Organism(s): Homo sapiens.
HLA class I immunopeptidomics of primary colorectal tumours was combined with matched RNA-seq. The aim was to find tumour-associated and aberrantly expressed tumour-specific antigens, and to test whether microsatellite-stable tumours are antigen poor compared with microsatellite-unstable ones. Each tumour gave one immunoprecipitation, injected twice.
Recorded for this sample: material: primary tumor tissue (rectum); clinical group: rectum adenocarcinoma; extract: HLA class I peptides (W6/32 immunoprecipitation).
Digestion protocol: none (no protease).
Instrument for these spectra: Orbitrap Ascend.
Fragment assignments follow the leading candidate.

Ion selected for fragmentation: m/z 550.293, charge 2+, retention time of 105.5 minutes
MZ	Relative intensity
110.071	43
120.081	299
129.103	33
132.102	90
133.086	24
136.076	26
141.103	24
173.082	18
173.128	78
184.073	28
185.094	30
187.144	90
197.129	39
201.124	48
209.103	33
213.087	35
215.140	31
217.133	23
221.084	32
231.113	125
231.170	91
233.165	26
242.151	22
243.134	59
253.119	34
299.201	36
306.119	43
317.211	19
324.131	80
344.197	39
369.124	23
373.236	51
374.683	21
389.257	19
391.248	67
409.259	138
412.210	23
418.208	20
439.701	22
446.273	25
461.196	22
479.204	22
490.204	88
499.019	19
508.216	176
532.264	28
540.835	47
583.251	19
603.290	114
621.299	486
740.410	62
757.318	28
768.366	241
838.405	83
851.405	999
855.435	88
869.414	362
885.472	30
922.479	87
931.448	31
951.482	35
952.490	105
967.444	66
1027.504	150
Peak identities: 110.071 (H immonium), 120.081 (F immonium), 132.102 (y1), 173.128 (internal SI-CO), 201.124 (internal SI), 209.103 (b2), 213.087 (internal DP), 231.170 (y2), 306.119 (b3-H2O), 324.131 (b3), 490.204 (b5-H2O), 508.216 (b5), 603.290 (b6-H2O), 621.299 (b6), 768.366 (b7), 851.405 (b8-H2O), 869.414 (b8)
Peptide: HADPSIFTVL (99%)
Mods: none | Molecular formula: C51H78N12O15 | Monoisotopic mass: 1098.5710 Da | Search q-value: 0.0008 | Protein: Homogentisate 1,2-dioxygenase (HGD, Q93099) | Protein's organism: Homo sapiens | Precursor neutral mass: 1098.571 Da